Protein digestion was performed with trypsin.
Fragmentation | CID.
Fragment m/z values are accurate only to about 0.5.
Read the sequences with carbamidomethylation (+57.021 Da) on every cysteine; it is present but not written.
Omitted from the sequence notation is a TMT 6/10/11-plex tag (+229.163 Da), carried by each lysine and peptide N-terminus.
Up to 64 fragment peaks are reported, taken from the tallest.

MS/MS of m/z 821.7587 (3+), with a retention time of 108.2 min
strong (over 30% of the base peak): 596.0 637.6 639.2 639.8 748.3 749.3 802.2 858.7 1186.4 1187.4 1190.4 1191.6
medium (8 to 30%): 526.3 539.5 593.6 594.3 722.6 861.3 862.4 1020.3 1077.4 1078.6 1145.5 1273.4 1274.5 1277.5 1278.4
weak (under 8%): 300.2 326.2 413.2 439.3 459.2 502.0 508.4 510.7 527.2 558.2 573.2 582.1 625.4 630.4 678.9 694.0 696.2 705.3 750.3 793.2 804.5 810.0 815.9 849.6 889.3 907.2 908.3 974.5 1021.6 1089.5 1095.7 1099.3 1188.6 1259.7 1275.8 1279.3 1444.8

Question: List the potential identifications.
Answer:
1) NDVFDSLGISPDLLPDDFVR - 99%

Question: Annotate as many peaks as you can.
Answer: 326.2 = y5^2; 459.2 = b2; 558.2 = b3; 594.3 = y10^2; 637.6 = y11^2; 639.8 = b10^2; 678.9 = b11-18^2; 694.0 = y12^2; 705.3 = b4; 722.6 = y13^2; 748.3 = y6; 749.3 = y6 M+1; 802.2 = b13^2 or b5-18; 858.7 = b14^2; 861.3 = y7; 862.4 = y7 M+1; 889.3 = b6-18; 907.2 = b6; 908.3 = b6 M+1; 974.5 = y8; 1020.3 = b7; 1077.4 = b8; 1089.5 = y9; 1145.5 = b19^2; 1186.4 = y10; 1190.4 = b9; 1273.4 = y11; 1277.5 = b10

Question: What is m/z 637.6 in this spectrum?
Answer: m/z 637.6 is due to y11^2, that is, the last 11 residues (SPDLLPDDFVR), charge 2+.